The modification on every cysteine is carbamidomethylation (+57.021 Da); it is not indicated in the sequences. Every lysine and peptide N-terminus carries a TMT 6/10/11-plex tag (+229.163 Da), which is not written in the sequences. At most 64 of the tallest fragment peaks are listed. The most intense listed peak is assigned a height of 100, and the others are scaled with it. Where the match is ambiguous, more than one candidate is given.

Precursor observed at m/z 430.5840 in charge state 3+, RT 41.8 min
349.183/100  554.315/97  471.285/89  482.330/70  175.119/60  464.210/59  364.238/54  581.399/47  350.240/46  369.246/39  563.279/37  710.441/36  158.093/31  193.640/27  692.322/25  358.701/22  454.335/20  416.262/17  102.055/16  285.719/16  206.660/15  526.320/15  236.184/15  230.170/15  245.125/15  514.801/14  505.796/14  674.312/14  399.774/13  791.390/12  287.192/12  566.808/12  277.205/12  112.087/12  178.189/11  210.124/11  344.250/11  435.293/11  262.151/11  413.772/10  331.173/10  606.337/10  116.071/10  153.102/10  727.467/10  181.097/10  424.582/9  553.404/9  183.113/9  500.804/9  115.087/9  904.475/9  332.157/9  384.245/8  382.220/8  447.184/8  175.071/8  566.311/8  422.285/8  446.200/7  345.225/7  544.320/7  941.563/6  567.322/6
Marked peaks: 175.12: y1; 262.15: y2; 349.18: y3; 464.21: y4; 563.28: y5; 692.32: y6; 791.39: y7; 904.48: y8; 193.64: b1 2+; 727.47: b4; 364.24: b4 2+; 413.77: b5 2+; 941.56: b6; 471.29: b6 2+; 514.80: b7 2+; 158.09: y1-NH3; 245.13: y2-NH3; 331.17: y3-H2O; 332.16: y3-NH3; 446.20: y4-H2O; 447.18: y4-NH3; 674.31: y6-H2O; 482.33: b2-NH3; 581.40: b3-NH3; 710.44: b4-NH3; 505.80: b7-H2O 2+; 424.58: precursor-H2O 3+; 175.07: internal-SS; 102.06: E immonium; 112.09: R-NH3 immonium; 230.17: cleaved tag
Candidates: {"RLVEVDSSR": 0.99}
Elemental formula: C51[13C]4H97N16[15N]O18
Calculated monoisotopic mass: 1288.7302 Da
Share of listed intensity explained: 62%
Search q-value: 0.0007
Source protein: Lamin-B2 (LMNB2, Q03252)
Protein positions: 240-248
Organism: Homo sapiens
Neutral mass: 1288.730 Da

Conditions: Organism of origin: Homo sapiens. For digestion, trypsin was used. These are HCD spectra acquired on Q Exactive.